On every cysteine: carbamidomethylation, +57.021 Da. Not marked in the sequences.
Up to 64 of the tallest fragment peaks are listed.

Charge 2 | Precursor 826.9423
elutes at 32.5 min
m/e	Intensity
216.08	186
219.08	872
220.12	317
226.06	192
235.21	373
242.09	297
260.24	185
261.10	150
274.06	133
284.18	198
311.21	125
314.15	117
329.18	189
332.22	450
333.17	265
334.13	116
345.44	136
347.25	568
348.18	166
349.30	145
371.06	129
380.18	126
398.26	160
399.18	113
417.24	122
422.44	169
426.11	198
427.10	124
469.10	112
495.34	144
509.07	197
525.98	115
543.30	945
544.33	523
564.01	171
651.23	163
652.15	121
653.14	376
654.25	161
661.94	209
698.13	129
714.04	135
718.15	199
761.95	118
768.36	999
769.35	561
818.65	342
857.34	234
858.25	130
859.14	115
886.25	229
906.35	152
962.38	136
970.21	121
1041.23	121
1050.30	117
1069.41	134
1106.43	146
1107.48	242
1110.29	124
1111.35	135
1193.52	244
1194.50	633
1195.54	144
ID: AFLQSGSGHPQPVSLK
How sure: 0.99
Chemical formula: C74H117N21O22
Precursor mass error: +1.1 ppm
Bond coverage: 9 of 15
Measured neutral mass: 1651.870 Da
Order taken from the database: A1-F2, G6-S7, G8-H9, P10-Q11, P12-V13, L15-K16
Interpreted peaks:
b2	219.08
y2-18	242.09
y2	260.24
b3-18	314.15
y3-18	329.18
b3	332.22
y3	347.25
y5	543.30
y14^2+	718.15
y7	768.36
y7 isotope	769.35
y9	962.38
y11	1106.43
y12	1193.52

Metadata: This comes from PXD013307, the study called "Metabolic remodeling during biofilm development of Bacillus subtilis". The sample derives from Bacillus subtilis subsp. subtilis NCIB 3610 = ATCC 6051 = DSM 10. Proteins were cut into peptides with trypsin. Precursors were fragmented using HCD. Fragments were measured at unit resolution, so match them within 0.5 m/z.